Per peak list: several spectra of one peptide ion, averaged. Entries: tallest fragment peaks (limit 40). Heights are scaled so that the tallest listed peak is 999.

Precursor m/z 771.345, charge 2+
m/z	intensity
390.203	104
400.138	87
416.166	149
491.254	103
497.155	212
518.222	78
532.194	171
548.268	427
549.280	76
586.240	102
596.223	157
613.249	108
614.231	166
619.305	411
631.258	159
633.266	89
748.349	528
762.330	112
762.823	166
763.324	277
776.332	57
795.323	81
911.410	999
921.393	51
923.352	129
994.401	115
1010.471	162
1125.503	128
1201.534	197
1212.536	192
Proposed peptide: SGANSDVYEAGTSQR
Match confidence: 0.99
Formula: C61H96N20O27
Calculated mass: 1540.6754 Da
Explained intensity: 82%
Bonds covered: 9 of 14
Identified fragments:
- 390.20: y3
- 400.14: b5-NH3
- 416.17: int NSDV
- 491.25: y4
- 532.19: b6
- 548.27: y5
- 549.28: y5 isotope
- 613.25: b7-H2O
- 614.23: b7-NH3
- 619.31: y6
- 631.26: b7
- 748.35: y7
- 762.33: parent-H2O 2+
- 762.82: parent-NH3 2+
- 763.32: parent-NH3 2+ isotope
- 911.41: y8
- 923.35: b9
- 994.40: b10
- 1010.47: y9
- 1125.50: y10
- 1212.54: y11

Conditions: This sample is of Zea mays origin. Fragmentation | CID.